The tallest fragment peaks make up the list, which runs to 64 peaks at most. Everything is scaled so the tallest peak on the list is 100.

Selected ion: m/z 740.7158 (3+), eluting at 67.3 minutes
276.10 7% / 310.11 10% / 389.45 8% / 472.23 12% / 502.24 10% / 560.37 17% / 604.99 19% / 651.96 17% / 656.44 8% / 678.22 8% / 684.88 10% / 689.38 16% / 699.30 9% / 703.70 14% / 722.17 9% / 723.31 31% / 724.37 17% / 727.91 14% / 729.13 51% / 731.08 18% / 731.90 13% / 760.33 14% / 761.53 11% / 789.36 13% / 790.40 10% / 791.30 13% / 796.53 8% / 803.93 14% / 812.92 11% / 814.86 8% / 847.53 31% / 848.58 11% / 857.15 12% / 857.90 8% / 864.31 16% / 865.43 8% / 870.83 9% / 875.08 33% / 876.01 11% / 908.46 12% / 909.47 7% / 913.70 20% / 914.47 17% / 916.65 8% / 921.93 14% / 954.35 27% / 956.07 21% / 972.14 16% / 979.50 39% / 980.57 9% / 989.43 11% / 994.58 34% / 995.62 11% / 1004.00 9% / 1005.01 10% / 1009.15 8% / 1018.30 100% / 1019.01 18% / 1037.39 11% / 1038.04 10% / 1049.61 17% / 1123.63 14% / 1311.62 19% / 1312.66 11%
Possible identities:
  GKGAGTPNLISTEFSAELHYK, almost certain
Mods: none
Calculated mass: 2219.1222 Da
Mass error: +1.5 ppm
Bond coverage: 13 of 20
Protein: Isthmin-1 (Ism1, A2ATD1)
Position in protein: 387-407
Stretches of unproven order: G1-K2, G5-T6, P7-L9, S11-T12, L18-H19, Y20-K21
Interpreted peaks: 310.11 is y2 +YK; 560.37 is y4 +LH; 689.38 is y5 +E; 847.53 is y7 +SA; 994.58 is y8 +F; 1123.63 is y9 +E; 1311.62 is y11 +ST; 656.44 is y11^2; 875.08 is y15^2; 954.35 is y17^2 +GT; 989.43 is y18^2 +A; 1018.30 is y19^2 +G; 472.23 is b6; 796.53 is b9 +PNL; 731.08 is b15^2; 956.07 is b19^2; 916.65 is y16-H2O^2; 604.99 is b13-H2O^2; 848.58 is y7 13C; 995.62 is y8 13C; 1312.66 is y11 13C

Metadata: The sample was sourced from Mus musculus. Conditions of this sample: material: purified recombinant protein (ISM1-His); genotype: recombinant His-tagged Ism1; method: LC-MS, 6220 time-of-flight. Protein cleavage by trypsin. Method used for fragmentation: CID. MS2 resolution: low (0.5 m/z tolerance).